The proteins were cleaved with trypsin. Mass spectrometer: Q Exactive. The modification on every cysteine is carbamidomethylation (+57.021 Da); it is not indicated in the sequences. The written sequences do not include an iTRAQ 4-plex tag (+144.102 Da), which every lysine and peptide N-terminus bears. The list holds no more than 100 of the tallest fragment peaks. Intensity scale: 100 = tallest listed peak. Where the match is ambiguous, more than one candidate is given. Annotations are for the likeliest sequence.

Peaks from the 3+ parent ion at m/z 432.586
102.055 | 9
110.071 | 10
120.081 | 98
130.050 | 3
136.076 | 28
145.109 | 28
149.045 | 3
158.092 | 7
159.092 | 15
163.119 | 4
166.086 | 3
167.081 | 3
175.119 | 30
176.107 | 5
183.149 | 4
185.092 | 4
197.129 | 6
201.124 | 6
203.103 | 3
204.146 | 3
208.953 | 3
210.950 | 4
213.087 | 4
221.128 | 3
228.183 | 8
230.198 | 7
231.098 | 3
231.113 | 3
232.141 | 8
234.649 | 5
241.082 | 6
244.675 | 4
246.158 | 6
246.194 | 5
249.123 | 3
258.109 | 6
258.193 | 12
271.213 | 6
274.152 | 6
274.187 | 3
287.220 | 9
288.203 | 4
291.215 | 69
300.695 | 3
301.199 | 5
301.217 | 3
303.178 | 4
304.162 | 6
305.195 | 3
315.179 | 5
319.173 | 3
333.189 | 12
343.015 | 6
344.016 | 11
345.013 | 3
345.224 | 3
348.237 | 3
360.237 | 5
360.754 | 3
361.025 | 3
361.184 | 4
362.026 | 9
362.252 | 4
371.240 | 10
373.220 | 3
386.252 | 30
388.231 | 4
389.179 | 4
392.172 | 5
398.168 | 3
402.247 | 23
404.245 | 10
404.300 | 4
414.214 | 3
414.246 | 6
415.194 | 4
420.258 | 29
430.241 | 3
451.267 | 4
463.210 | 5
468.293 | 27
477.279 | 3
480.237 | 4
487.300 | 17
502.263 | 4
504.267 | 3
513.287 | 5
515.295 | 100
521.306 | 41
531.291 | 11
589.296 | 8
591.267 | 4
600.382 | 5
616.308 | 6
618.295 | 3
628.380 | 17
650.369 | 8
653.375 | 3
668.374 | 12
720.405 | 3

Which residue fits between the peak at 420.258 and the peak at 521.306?
With a residue mass of 101.048, threonine (T) matches the gap of 101.048.

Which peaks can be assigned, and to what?
y1 291.22
y2 420.26
y3 521.31
y4 668.37
b1 258.19
b2 386.25
b3 515.30
b4 628.38
y1-NH3 274.19
y2-H2O 402.25
y4-H2O 650.37
a1 230.20
a3 487.30
a4 600.38
internal-TE-CO 203.10
internal-TE-H2O 213.09
internal-FT-CO 221.13
internal-TE 231.10
internal-FT-H2O 231.11
internal-FT 249.12
internal-QE 258.11
imm E 102.06
imm F 120.08
tag ion 145.11

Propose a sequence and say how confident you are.
LQEIFTEK
Chance of being right: 99%

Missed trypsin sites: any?
None were missed.